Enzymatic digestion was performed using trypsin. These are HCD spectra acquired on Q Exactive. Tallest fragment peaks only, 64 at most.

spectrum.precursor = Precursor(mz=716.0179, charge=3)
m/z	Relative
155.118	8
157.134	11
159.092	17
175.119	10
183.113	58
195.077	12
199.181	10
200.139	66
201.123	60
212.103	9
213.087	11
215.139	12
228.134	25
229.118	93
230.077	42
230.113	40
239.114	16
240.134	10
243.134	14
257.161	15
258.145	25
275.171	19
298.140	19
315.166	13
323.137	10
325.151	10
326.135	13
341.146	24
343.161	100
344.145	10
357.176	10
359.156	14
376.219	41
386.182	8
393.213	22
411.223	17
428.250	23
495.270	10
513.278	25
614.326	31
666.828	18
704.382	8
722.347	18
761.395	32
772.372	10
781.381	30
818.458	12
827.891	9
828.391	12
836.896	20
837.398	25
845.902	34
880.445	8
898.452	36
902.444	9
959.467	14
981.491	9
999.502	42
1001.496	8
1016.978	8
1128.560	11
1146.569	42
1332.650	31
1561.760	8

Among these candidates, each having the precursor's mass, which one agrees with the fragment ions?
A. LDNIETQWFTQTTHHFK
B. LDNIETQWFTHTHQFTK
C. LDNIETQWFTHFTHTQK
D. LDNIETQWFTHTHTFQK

Answer: C
Number of matched b and y ions: 13 for A, 14 for B, 18 for C and 15 for D.

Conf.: very high
Annotation: {"b3+": 343.161, "b2+": 229.118, "int. NI-CO": 200.139, "a2+": 201.123, "int. DN": 230.077, "y8+": 999.502, "y9+": 1146.569, "y3+": 376.219, "int. TQ": 230.113, "y7+": 898.452, "y13++": 845.902, "y6+": 761.395, "y5+": 614.326, "y10+": 1332.650, "y12++": 781.381, "y13-H2O++ 13C": 837.398, "int. NI": 228.134, "y4+": 513.278, "y2-NH3+": 258.145, "int. ETQ-H2O": 341.146, "y13-H2O++": 836.896, "y2+": 275.171, "y10++": 666.828, "y11-NH3++": 722.347, "immonium W": 159.092, "int. TH": 239.114, "y2-H2O+": 257.161, "int. ETQ": 359.156, "y15++": 959.467, "int. IE": 243.134, "b3-NH3+": 326.135, "a3+": 315.166, "int. IE-CO": 215.139, "y9-H2O+": 1128.560, "y4-H2O+": 495.270, "int. NIE": 357.176, "b3-H2O+": 325.151, "y12-H2O++": 772.372, "y8-H2O+": 981.491, "int. TQ-H2O": 212.103, "y14++": 902.444, "y12+": 1561.760, "y16++": 1016.978, "int. FTH": 386.182, "y7-H2O+": 880.445}